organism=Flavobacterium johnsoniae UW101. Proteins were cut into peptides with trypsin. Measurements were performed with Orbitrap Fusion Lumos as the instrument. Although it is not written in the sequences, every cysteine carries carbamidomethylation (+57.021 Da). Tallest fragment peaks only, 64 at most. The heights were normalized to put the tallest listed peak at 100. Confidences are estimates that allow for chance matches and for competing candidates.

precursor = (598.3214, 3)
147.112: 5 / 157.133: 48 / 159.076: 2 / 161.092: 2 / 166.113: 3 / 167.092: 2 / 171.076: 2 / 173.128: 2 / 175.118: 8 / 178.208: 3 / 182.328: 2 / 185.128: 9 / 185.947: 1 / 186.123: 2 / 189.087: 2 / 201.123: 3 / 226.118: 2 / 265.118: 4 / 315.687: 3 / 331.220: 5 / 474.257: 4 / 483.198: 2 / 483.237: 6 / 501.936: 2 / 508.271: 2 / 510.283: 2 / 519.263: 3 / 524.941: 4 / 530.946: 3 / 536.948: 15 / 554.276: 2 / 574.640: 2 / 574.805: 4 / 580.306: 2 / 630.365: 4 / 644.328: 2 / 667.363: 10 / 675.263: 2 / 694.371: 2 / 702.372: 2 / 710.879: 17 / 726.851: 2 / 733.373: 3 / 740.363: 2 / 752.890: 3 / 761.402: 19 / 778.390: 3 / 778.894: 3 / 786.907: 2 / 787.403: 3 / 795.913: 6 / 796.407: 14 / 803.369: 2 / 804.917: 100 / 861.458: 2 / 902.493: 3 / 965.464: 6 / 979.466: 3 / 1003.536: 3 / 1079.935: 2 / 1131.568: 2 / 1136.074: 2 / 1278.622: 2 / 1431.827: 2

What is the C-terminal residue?
It is arginine (R).

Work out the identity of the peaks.
y1 = 175.118, y2 = 331.220, y2^2 = 166.113, y5 = 630.365, y5^2 = 315.687, y8^2 = 510.283, y9^2 = 574.805, y12^2 = 710.879, y13^2 = 761.402, y14^2 = 804.917, y14^3 = 536.948, y15^2 = 861.458, y15^3 = 574.640, b2 = 185.128, y9-NH3 = 1131.568, y12-NH3^2 = 702.372, y13-NH3^2 = 752.890, y14-H2O^2 = 795.913, y14-NH3^2 = 796.407, a2 = 157.133, int ST-CO = 161.092, int ST-H2O = 171.076, int IS-CO = 173.128, int GK = 186.123, int ST = 189.087, int IS = 201.123

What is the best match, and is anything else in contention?
AISTSGKEFLEGIERR (prob. 0.99)